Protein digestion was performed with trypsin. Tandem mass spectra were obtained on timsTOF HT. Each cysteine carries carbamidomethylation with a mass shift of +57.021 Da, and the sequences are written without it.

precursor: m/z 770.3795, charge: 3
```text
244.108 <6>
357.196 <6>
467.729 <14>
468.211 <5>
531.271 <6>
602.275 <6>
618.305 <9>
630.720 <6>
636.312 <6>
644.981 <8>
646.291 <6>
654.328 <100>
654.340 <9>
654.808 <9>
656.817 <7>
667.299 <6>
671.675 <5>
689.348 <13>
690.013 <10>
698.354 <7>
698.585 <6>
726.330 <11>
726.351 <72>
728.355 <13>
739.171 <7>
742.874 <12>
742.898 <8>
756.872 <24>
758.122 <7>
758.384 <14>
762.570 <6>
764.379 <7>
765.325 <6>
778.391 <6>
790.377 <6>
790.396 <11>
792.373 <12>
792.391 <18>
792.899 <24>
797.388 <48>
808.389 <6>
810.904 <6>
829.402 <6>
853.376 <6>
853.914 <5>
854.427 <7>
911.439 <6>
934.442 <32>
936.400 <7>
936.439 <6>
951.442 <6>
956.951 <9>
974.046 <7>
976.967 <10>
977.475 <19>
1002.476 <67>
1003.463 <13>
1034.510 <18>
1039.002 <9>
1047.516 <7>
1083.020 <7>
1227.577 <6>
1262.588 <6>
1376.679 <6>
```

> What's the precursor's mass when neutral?
The expression (m/z − 1.00728) × 3 evaluates to 2308.117 Da.

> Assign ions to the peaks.
y6 at 726.35, y7 at 797.39, y8 at 934.44, y8²⁺ at 467.73, y9 at 1047.52, y11²⁺ at 654.33, y16²⁺ at 976.97, y17³⁺ at 689.35, b2 at 244.11, b3 at 357.20, b6 at 790.40, b8 at 1002.48, b10 at 1262.59, b12²⁺ at 756.87, b13²⁺ at 792.39, b16²⁺ at 956.95, y14-H2O²⁺ at 829.40, y15-NH3²⁺ at 911.44, precursor-H2O³⁺ at 764.38, int NYRP at 531.27, b13²⁺ 13C at 792.90, y16²⁺ 13C at 977.48

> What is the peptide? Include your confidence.
- GWINYRPDPYIHAPMTYSK | confident, 99%